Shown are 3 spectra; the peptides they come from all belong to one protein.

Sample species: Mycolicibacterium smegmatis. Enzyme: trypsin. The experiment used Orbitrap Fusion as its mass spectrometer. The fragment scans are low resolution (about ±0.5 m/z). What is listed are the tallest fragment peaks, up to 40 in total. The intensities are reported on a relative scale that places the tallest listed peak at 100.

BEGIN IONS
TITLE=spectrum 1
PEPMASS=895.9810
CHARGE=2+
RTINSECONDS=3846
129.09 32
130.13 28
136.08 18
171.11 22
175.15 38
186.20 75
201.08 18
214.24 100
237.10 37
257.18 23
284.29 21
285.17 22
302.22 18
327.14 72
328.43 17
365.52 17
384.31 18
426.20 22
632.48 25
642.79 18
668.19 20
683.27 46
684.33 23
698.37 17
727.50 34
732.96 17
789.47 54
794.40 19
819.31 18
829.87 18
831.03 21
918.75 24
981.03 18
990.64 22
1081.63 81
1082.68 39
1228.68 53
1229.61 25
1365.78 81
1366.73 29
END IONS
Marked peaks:
| m/z | ion |
|---|---|
| 214.24 | b2 |
| 1365.78 | y11 |
| 1081.63 | y9 |
| 186.20 | a2 |
| 327.14 | b3 |
| 789.47 | y13(2+) |
| 1228.68 | y10 |
| 683.27 | y11(2+) |
| 1082.68 | y9 M+1 |
| 175.15 | y1 |
| 1366.73 | y11 M+1 |
| 1229.61 | y10 M+1 |
| 918.75 | y8 |
| 285.17 | y2-18 |
| 426.20 | b4 |
| 136.08 | imm Y |
| 732.96 | y12(2+) |
ID: NVIVHFYNSTSILQR
Confidence in the match: 99%
Competing matches: none

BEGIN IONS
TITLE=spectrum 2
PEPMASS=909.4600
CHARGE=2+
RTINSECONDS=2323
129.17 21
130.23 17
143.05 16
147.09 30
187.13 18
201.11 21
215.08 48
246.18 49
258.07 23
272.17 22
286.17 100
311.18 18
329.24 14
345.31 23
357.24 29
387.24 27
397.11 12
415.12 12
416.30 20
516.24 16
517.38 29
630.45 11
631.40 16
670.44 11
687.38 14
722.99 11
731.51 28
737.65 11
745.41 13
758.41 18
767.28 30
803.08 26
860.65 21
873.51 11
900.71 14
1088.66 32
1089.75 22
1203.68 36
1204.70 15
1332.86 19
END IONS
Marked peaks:
| m/z | ion |
|---|---|
| 286.17 | b3 |
| 246.18 | y2 |
| 215.08 | b2 |
| 1203.68 | y12 |
| 1088.66 | y11 |
| 147.09 | y1 |
| 767.28 | y15(2+) |
| 357.24 | b4 |
| 517.38 | y5 |
| 731.51 | y14(2+) |
| 258.07 | a3 |
| 345.31 | y3 |
| 1089.75 | y11 M+1 |
| 129.17 | y1-18 |
| 416.30 | y4 |
| 1332.86 | y13 |
| 187.13 | a2 |
| 516.24 | y10(2+) |
| 1204.70 | y12 M+1 |
| 329.24 | a4 |
| 900.71 | parent-18(2+) |
| 630.45 | y6 |
| 873.51 | y8 |
ID: VDAAEEDGGTDKITAVVK
Confidence in the match: 99%
Competing matches: none

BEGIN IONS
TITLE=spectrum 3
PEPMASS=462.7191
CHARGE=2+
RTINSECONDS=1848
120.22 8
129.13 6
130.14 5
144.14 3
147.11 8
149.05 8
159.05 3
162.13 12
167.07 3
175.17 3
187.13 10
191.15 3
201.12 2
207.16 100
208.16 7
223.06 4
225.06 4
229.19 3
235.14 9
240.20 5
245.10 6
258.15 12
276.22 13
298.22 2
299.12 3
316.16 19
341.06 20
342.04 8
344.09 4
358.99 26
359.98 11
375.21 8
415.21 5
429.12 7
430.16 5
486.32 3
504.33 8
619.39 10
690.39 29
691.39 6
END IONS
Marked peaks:
| m/z | ion |
|---|---|
| 207.16 | a2 |
| 690.39 | y6 |
| 276.22 | y2 |
| 258.15 | y2-18 |
| 619.39 | y5 |
| 235.14 | b2 |
| 120.22 | imm F |
| 375.21 | y3 |
| 147.11 | y1 |
| 504.33 | y4 |
| 691.39 | y6 M+1 |
| 129.13 | y1-18 |
| 486.32 | y4-18 |
ID: SFADEVEK
Confidence in the match: 99%
Competing matches: none

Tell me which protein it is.
2-isopropylmalate synthase (leuA, I7GGA0).

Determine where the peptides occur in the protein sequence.
SFADEVEK (46-53), NVIVHFYNSTSILQR (161-175), VDAAEEDGGTDKITAVVK (497-514).

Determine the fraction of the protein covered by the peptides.
Covered residues: 41/602 (7%).